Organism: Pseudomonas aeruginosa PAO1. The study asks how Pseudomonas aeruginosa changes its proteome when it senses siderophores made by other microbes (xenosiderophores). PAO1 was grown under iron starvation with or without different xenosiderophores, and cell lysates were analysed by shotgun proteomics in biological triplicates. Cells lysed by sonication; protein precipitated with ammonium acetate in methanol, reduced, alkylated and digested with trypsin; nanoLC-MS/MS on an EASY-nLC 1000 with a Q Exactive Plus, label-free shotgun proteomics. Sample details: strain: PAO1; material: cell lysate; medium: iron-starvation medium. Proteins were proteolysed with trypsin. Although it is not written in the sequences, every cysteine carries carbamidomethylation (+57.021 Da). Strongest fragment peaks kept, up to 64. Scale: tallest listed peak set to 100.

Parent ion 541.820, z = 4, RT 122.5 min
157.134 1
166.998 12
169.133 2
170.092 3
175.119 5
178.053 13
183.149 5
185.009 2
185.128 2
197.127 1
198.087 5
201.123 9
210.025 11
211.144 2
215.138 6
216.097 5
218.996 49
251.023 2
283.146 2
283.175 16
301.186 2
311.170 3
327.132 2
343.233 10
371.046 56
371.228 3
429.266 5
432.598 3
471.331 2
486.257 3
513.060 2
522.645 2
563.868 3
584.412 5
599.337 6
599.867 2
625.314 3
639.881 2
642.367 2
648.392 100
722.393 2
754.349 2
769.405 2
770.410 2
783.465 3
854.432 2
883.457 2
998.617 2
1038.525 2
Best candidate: DLKEIPDNIKSDLVIKPVK
Confidence: high, 90%
Modifications: none
Elemental formula: C98H170N24O30
Monoisotopic mass: 2163.2515 Da
Measured neutral mass: 2163.251 Da
Ion assignments:
343.23 → y3
471.33 → y4
584.41 → y5
998.62 → y9
563.87 → y10++
783.47 → y14++
522.65 → y14+++
513.06 → y18++++
486.26 → b4
599.34 → b5
201.12 → a2